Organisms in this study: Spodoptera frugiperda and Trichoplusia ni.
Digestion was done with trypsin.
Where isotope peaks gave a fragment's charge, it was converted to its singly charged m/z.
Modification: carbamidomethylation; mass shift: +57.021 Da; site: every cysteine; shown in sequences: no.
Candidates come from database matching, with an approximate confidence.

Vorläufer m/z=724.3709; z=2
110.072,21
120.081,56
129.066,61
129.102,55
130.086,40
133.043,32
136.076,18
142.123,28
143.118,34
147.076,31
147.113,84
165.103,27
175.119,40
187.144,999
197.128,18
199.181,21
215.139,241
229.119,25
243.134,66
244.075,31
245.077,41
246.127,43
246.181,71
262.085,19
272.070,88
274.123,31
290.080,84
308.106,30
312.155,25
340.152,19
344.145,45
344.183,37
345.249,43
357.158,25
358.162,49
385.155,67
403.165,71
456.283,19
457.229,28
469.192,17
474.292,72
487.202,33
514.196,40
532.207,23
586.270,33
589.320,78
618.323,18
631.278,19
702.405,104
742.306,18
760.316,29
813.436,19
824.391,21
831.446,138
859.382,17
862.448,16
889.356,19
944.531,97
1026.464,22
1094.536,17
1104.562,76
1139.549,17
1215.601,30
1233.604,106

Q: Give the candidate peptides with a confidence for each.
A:
  TIECLELDEVVK [99%]

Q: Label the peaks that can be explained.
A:
129.102 y1-H2O
130.086 y1-NH3
133.043 C(cam) immonium
147.113 y1
187.144 a2
197.128 b2-H2O
215.139 b2
229.119 int(LD)
243.134 int(IE)
245.077 int(DE)
246.127 int(CL-CO)
246.181 y2
262.085 int(EC-CO)
272.070 int(EC-H2O)
274.123 int(CL)
290.080 int(EC)
340.152 int(ELD-H2O)
344.145 int(DEV)
344.183 b3
345.249 y3
358.162 int(ELD)
385.155 int(IEC-H2O)
403.165 int(IEC)
456.283 y4-H2O
457.229 int(LDEV)
474.292 y4
487.202 int(ELDE)
532.207 int(ECLE)
589.320 y5
702.405 y6
813.436 y7-H2O
831.446 y7
944.531 y8
1104.562 y9
1215.601 y10-H2O
1233.604 y10

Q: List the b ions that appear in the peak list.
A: b2 and b3.

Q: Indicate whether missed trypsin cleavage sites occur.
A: Missed cleavages: none.

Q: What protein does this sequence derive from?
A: Uncharacterized protein LOC118266869 (LOC118266869, A0A9R0D0U7, Spodoptera frugiperda), residues 163 to 174; it is shared, with other genes numbering 1.